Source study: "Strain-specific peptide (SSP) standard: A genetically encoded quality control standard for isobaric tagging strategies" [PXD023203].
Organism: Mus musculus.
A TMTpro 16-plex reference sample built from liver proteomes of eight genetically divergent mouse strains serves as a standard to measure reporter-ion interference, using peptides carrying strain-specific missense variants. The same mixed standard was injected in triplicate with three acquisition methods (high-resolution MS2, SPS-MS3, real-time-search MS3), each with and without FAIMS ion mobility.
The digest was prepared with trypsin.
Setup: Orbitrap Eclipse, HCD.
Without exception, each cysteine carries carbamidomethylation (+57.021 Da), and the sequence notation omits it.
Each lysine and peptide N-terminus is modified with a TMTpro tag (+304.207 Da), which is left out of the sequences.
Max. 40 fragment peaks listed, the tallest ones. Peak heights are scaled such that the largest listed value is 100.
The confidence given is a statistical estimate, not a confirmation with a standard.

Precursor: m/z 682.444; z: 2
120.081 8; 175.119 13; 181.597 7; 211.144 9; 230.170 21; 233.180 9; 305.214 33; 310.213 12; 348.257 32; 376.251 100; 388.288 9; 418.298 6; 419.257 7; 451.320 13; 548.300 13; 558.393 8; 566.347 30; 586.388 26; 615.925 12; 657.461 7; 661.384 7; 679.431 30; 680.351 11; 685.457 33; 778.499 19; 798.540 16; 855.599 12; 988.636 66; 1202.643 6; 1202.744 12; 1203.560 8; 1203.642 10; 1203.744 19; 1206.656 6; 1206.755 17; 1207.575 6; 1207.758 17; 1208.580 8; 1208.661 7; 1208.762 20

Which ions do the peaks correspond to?
* 211.144 = int(PL)
* 305.214 = tag ion
* 310.213 = int(PLV)
* 348.257 = a1
* 376.251 = b1
* 558.393 = a3
* 566.347 = y2
* 586.388 = b3
* 615.925 = b6^2+
* 657.461 = a4
* 679.431 = y3
* 685.457 = b4
* 778.499 = y4
* 798.540 = b5
* 855.599 = int(PLVLK)
* 988.636 = y6

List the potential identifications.
  APLVLKD: 98%

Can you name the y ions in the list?
y2, y3, y4 and y6.

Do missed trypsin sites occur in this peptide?
Yes, 1: after K6.